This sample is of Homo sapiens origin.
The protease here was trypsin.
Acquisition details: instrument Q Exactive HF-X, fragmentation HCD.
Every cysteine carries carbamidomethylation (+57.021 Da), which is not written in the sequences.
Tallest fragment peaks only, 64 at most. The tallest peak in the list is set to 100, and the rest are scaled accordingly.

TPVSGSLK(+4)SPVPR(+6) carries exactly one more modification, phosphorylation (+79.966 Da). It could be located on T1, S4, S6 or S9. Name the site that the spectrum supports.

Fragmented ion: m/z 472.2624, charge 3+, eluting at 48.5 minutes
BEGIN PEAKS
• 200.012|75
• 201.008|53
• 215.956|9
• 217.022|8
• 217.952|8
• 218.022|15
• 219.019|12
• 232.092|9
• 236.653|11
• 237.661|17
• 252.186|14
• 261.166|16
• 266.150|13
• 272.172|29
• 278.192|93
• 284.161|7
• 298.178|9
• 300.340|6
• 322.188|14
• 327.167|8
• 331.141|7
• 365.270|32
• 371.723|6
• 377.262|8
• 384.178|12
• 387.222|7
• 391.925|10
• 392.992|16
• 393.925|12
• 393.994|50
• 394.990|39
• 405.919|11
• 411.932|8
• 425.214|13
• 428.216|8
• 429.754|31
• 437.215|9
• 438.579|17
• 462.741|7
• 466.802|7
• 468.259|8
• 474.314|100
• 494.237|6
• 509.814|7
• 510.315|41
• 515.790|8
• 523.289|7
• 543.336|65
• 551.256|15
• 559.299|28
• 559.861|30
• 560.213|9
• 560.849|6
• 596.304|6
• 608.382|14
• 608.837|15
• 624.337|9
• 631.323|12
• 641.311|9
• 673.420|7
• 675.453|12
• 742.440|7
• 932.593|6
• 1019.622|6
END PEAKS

The modified residue is S9: TPVSGSLK(+4)S(ph)PVPR(+6). Modification at S9 explains y6^2 at 387.222 and y5 at 641.311; modification at S6 does not. For y6^2 at 387.222, y9^2 at 515.790 and y5 at 641.311, S9 gives a match and placement on S4 gives none. The evidence from b3 at 298.178, y10^2 at 559.299 and y11^2 at 608.837 fits S9 and not T1.

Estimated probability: 0.99
Interpreted peaks:
- int(SGS), 232.09
- y4^2, 237.66
- y2-17, 261.17
- int(PVS-18), 266.15
- y5-98^2, 272.17
- y2, 278.19
- int(PVS), 284.16
- b3, 298.18
- y3, 377.26
- y6^2, 387.22
- int(PVSGS), 428.22
- y12^3, 438.58
- y9-98^2, 466.80
- y4, 474.31
- y10-98^2, 510.32
- y9^2, 515.79
- y5-98, 543.34
- y10^2, 559.30
- y12-98^2, 608.38
- y11^2, 608.84
- b7-18, 624.34
- y5, 641.31
- y6-98, 675.45
- y9-98, 932.59
- y10-98, 1019.62